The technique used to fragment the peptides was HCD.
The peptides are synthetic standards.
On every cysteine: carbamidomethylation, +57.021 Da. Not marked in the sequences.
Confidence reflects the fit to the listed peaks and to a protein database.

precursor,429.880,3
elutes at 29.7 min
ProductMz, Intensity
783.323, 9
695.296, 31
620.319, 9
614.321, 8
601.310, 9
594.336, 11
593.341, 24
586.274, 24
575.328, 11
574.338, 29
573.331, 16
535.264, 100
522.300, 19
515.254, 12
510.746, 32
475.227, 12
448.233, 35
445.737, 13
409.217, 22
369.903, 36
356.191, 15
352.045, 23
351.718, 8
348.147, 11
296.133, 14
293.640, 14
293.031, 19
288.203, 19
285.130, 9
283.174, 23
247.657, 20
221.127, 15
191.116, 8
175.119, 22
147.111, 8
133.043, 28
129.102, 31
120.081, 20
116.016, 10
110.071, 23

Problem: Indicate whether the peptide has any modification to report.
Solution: Modifications to report: none.

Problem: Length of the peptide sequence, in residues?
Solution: The peptide has 11 residues.

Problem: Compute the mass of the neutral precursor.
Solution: Subtract 1.00728 from the m/z and multiply the result by 3: 1286.618 Da.

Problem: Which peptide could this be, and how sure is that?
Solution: GTHLLACSCLR [99%]

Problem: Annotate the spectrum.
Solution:
| m/z | ion |
|---|---|
| 110.071 | imm H |
| 133.043 | imm C(cam) |
| 175.119 | y1 |
| 288.203 | y2 |
| 296.133 | b3 |
| 348.147 | y5(2+) |
| 409.217 | b4 |
| 448.233 | y3 |
| 522.300 | b5 |
| 535.264 | y4 |
| 575.328 | b6-18 |
| 593.341 | b6 |
| 695.296 | y5 |